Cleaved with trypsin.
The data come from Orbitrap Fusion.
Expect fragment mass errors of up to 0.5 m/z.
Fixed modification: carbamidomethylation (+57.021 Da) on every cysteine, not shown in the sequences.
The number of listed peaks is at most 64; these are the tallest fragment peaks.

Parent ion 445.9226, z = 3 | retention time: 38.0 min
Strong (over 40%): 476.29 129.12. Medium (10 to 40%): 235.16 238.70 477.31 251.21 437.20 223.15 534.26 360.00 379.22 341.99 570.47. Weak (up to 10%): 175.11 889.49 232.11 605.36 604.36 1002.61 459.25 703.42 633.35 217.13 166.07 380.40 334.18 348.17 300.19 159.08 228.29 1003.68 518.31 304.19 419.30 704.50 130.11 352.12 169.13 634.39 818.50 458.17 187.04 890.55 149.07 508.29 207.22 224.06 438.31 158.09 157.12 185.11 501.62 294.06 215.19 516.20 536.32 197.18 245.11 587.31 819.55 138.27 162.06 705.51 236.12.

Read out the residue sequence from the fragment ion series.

Neutral mass 1334.746 Da (precursor m/z 445.9226, 3+).

In the y series, reading runs from the C-terminus and begins at water plus a proton (19.018):
y1 175.11: +156.09 = R
y2 232.11: +57.00 = G
y3 379.22: +147.11 = F
y4 476.29: +97.07 = P
y5 604.36: +128.07 = K/Q
y6 703.42: +99.06 = V
y7 818.50: +115.08 = D
y8 889.49: +70.99 = A
y9 1002.61: +113.12 = L/I
From the final y ion to the full peptide (MH+): 333.14 = a mass that would fit F + W, or M(+15.99) + W

From a start of one proton (1.007), the b ions read from the N-terminal end:
b2 197.18: +196.17 = a mass that would fit P + V
b3 334.18: +137.00 = H
b5 518.31: +184.13 = a mass that would fit A + L/I, or P + S
b6 633.35: +115.04 = D

From these steps alone: <196.17>HLADV(K/Q)PFGR. Mass does not tell L from I, so L stands for either.

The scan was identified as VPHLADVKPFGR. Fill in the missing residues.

VP weighs 196.121, for the gap of 196.17.
Total: 1334.746 Da calculated, 1334.746 Da from the precursor.

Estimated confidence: 0.99
Annotation: y4+ (476.29); y6+++ (235.16); y4++ (238.70); y4+ isotope (477.31); y3+ (379.22); y10++ (570.47); y1+ (175.11); y8+ (889.49); y2+ (232.11); y5+ (604.36); y9+ (1002.61); y4-NH3+ (459.25); y6+ (703.42); b6+ (633.35); b3+ (334.18); y9+ isotope (1003.68); b5+ (518.31); a4+ (419.30); y6++ (352.12); a2+ (169.13); y7+ (818.50); y8+ isotope (890.55); y1-NH3+ (158.09); y1-H2O+ (157.12); b2+ (197.18); y5-NH3+ (587.31); y7+ isotope (819.55)